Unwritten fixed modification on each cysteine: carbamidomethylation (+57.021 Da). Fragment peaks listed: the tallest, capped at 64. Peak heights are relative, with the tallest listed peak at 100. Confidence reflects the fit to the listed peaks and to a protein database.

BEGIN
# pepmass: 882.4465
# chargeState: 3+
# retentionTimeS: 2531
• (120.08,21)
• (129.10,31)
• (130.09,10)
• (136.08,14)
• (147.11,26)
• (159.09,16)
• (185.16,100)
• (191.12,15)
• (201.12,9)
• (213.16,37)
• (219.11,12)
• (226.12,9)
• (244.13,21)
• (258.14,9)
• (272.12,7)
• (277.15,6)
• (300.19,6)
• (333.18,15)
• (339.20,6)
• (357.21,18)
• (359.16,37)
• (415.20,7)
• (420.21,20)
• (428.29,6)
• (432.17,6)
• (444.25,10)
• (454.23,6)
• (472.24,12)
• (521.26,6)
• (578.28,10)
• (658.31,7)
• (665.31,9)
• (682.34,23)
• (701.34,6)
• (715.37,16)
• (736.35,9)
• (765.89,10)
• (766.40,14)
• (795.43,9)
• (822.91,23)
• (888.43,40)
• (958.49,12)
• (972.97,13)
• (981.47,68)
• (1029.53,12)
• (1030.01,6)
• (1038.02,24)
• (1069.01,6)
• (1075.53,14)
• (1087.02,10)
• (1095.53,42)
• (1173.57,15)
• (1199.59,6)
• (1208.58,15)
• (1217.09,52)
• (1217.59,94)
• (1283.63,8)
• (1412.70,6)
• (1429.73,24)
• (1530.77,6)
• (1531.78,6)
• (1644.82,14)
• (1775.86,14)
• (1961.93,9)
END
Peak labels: y1 +K (147.11), y3 +GE (333.18), y4 +S (420.21), y5 +T (521.26), y6 +G (578.28), y7 +S (665.31), y8 +A (736.35), y11 +PLE (1075.53), y14 +PTR (1429.73), y14 2+ (715.37), y15 +T (1530.77), y15 2+ (765.89), y16 +N (1644.82), y16 2+ (822.91), y17 +M (1775.86), y17 2+ (888.43), y18 +W (1961.93), y18 2+ (981.47), y19 2+ +I (1038.02), y20 2+ +D (1095.53), y22 2+ +GV (1173.57), y23 2+ +S (1217.09), b2 +LV (213.16), b3 +S (300.19), b4 +G (357.21), y1-H2O (129.10), y1-NH3 (130.09), y2-H2O (258.14), y14-NH3 (1412.70), y18-NH3 2+ (972.97), y20-NH3 2+ (1087.02), y23-NH3 2+ (1208.58), b4-H2O (339.20), a2 (185.16), internal-VSG-H2O (226.12), internal-VSG (244.13), internal-GVD (272.12), internal-SGVD (359.16), internal-DIW (415.20), internal-WMN (432.17), Imm-W (159.09), y15 2+ iso1 (766.40), y23 2+ iso1 (1217.59), y15 iso1 (1531.78)
Interpretation: LVSGVDIWMNTPTRPLEASGTSGEK (near certain)
Modified residues: none; Molecular formula: C114H185N31O39S; Calculated monoisotopic mass: 2644.3167 Da; Mass error: +0.4 ppm; Explained intensity: 82%

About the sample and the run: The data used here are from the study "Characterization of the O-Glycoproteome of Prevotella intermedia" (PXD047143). Material from Prevotella intermedia ATCC 25611 = DSM 20706 was analysed. The protease used was trypsin. Measurements were performed with Orbitrap Fusion Lumos as the instrument.